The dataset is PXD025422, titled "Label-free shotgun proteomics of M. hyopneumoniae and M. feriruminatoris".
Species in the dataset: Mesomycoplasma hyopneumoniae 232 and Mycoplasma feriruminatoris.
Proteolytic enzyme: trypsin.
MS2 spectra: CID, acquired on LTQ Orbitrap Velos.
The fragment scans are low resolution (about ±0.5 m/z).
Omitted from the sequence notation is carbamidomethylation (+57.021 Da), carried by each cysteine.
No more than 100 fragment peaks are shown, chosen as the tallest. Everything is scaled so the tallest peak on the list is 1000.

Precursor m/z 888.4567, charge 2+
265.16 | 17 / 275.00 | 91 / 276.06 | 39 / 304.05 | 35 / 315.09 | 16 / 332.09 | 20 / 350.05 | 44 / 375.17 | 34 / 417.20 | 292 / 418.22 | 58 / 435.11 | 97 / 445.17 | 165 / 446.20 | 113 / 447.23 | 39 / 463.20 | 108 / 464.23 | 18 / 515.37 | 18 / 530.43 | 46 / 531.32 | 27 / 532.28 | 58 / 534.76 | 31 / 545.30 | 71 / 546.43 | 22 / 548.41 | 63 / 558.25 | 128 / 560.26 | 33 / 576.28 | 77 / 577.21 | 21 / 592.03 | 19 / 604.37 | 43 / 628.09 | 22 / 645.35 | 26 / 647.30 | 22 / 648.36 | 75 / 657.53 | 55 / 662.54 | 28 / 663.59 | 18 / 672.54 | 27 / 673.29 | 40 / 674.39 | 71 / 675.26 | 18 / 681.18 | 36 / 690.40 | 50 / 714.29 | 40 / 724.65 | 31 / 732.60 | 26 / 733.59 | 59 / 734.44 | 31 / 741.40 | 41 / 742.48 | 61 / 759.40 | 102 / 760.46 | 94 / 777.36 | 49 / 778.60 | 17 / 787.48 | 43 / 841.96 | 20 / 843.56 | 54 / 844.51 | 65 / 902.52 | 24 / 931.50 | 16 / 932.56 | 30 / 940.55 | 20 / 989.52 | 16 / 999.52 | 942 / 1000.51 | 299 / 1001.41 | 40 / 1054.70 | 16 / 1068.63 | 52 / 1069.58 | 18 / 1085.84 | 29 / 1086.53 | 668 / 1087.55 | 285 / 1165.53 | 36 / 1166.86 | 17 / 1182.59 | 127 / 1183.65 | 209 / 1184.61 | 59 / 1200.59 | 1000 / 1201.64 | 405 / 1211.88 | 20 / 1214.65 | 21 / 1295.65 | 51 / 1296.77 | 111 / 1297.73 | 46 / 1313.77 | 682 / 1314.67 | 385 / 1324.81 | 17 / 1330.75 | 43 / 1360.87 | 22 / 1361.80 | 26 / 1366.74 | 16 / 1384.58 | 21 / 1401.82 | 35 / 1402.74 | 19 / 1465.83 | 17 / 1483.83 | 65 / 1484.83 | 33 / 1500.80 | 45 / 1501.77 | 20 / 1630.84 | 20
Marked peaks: 375.17 (y3 +VEK) | 446.20 (y4 +A) | 545.30 (y5 +V) | 674.39 (y6 +E) | 787.48 (y7 +L) | 902.52 (y8 +D) | 999.52 (y9 +P) | 1086.53 (y10 +S) | 1200.59 (y11 +N) | 1313.77 (y12 +I) | 1483.83 (y14 +GI) | 742.48 (y14^2) | 350.05 (b3 +EYG) | 463.20 (b4 +I) | 576.28 (b5 +I) | 690.40 (b6 +N) | 777.36 (b7 +S) | 989.52 (b9 +PD) | 1330.75 (b12 +LEV) | 1500.80 (b14 +AV) | 1068.63 (y10-H2O) | 1182.59 (y11-H2O) | 1183.65 (y11-NH3) | 1295.65 (y12-H2O) | 275.00 (b2-H2O) | 332.09 (b3-H2O) | 445.17 (b4-H2O) | 558.25 (b5-H2O) | 673.29 (b6-NH3) | 759.40 (b7-H2O) | 1384.58 (b13-NH3) | 435.11 (a4) | 447.23 (y4 13C) | 464.23 (b4 13C) | 546.43 (y5 13C) | 577.21 (b5 13C) | 675.26 (y6 13C) | 1000.51 (y9 13C) | 1087.55 (y10 13C) | 1184.61 (y11-NH3 13C) | 1201.64 (y11 13C) | 1314.67 (y12 13C) | 1484.83 (y14 13C) | 1501.77 (b14 13C)
Likeliest peptide: EYGIINSPDLEVAVEK
Certainty: firm
Modified residues: none
Calculated monoisotopic mass: 1774.8989 Da
Mass error: -0.0 ppm
Intensity explained: 76%
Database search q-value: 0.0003
From protein: Uncharacterized protein (mhp487, Q600G8)
Position in protein: 279-294
Measured neutral mass: 1774.899 Da